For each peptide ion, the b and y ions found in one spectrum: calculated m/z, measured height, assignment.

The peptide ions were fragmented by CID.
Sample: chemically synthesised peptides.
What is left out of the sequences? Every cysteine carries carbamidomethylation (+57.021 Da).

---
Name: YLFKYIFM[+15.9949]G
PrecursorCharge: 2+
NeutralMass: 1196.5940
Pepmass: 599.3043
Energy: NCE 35
x: [223.075, 276.663, 277.155, 370.143, 424.223, 461.231, 483.227, 488.271, 517.773, 552.318, 561.788, 646.291, 715.381, 774.385, 828.465, 921.454, 975.534, 1034.538]
RelativeIntensity: [0.08, 0.04, 0.29, 0.32, 0.08, 0.02, 0.06, 0.04, 0.03, 0.09, 0.67, 0.11, 0.05, 0.17, 0.44, 1.00, 0.27, 0.02]
label: ["y2", "b4^2", "b2", "y3", "b3", "y7^2", "y4", "b7^2", "y8^2", "b4", "b8^2", "y5", "b5", "y6", "b6", "y7", "b7", "y8"]

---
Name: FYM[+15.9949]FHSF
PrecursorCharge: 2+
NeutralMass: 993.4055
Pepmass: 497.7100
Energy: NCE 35
x: [166.086, 253.118, 269.126, 311.139, 371.655, 390.177, 415.171, 424.176, 458.174, 537.246, 684.281, 742.302, 829.334, 847.344]
RelativeIntensity: [0.27, 0.14, 0.04, 0.25, 0.08, 0.11, 0.51, 0.28, 0.25, 0.33, 1.00, 0.12, 0.30, 0.13]
label: ["y1", "y2", "y4^2", "b2", "b5^2", "y3", "b6^2", "y6^2", "b3", "y4", "y5", "b5", "b6", "y6"]

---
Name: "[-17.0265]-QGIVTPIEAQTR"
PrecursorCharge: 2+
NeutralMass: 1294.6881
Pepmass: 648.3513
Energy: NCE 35
x: [276.167, 381.213, 404.225, 407.725, 458.248, 475.262, 482.261, 507.783, 604.305, 692.398, 717.389, 814.442, 821.440, 892.477, 915.489, 1020.536, 1121.584]
RelativeIntensity: [0.02, 0.07, 0.05, 0.03, 0.09, 0.08, 0.40, 0.03, 0.08, 0.04, 0.01, 1.00, 0.05, 0.03, 0.16, 0.02, 0.02]
label: ["y2", "b4", "y3", "y7^2", "y8^2", "y4", "b5", "y9^2", "y5", "b7", "y6", "y7", "b8", "b9", "y8", "b10", "b11"]

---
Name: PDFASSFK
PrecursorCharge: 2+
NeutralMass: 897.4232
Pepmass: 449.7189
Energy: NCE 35
x: [147.113, 213.087, 294.181, 343.679, 360.155, 381.213, 431.193, 468.245, 518.225, 539.282, 605.257, 686.351, 752.325, 801.378]
RelativeIntensity: [0.04, 0.47, 0.04, 0.01, 0.15, 0.06, 0.13, 0.21, 0.02, 0.34, 0.01, 1.00, 0.02, 0.50]
label: ["y1", "b2", "y2", "y6^2", "b3", "y3", "b4", "y4", "b5", "y5", "b6", "y6", "b7", "y7"]

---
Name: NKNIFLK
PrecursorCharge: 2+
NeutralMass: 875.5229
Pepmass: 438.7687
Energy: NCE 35
x: [147.113, 243.145, 260.197, 260.678, 309.174, 317.700, 357.188, 365.716, 381.747, 407.265, 470.272, 520.349, 617.341, 634.392, 730.425, 762.487]
RelativeIntensity: [0.16, 0.11, 0.13, 0.03, 0.01, 0.03, 0.07, 0.02, 0.37, 0.23, 0.07, 0.19, 0.16, 1.00, 0.26, 0.05]
label: ["y1", "b2", "y2", "y4^2", "b5^2", "y5^2", "b3", "b6^2", "y6^2", "y3", "b4", "y4", "b5", "y5", "b6", "y6"]